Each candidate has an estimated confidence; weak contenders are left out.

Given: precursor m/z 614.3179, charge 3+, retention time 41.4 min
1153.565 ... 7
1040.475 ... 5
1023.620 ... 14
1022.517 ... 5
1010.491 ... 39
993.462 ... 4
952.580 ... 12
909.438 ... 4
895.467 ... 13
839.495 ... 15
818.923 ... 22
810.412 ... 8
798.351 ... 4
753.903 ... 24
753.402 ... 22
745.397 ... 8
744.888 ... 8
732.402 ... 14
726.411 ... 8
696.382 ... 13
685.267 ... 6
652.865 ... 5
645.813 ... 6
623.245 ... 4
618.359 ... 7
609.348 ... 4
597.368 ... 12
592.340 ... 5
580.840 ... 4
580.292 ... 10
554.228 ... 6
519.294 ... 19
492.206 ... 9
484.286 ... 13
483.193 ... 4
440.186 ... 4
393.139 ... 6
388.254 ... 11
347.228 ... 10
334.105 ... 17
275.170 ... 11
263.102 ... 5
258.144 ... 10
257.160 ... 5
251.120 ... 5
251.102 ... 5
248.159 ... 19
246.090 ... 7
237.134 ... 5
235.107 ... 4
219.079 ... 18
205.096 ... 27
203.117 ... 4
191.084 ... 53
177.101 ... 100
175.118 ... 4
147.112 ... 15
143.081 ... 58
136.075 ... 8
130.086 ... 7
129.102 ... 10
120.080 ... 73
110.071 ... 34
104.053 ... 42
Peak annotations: imm. M at 104.053 | imm. H at 110.071 | imm. F at 120.080 | y1-H2O at 129.102 | y1-NH3 at 130.086 | y1 at 147.112 | a2 at 177.101 | b2 at 205.096 | int. HV at 237.134 | int. MN at 246.090 | y2 at 248.159 | y3 at 347.228 | y4 at 484.286 | y10(2+) at 580.840 | y5 at 597.368 | y11(2+) at 609.348 | y12(2+) at 652.865 | y13(2+) at 696.382 | y6 at 726.411 | y14-NH3(2+) at 744.888 | y14(2+) at 753.402 | y14(2+) 13C at 753.903 | y15-NH3(2+) at 810.412 | y15(2+) at 818.923 | y7 at 839.495 | y8 at 952.580 | y9 at 1023.620
Possible sequences:
  GFMNSSGHAILEIHVTK - 99%
Mods: none; Molecular formula: C81H129N23O24S; Monoisotopic mass: 1839.9302 Da; Precursor mass error: +0.9 ppm; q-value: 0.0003
Probably co-isolated: SMDYNVMLQK, charge 2, m/z 614.79; its peaks: b2 at 219.079 | y2 at 275.170 | b3 at 334.105 | y3 at 388.254 | y4 at 519.294 | y5 at 618.359 | y6 at 732.402 | y7 at 895.467 | y8 at 1010.491

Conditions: The origin of the sample is Actinia fragacea. Sample conditions: extract: SDT buffer protein extract, trypsin digest. The digesting enzyme was trypsin. Acquired on Q Exactive HF.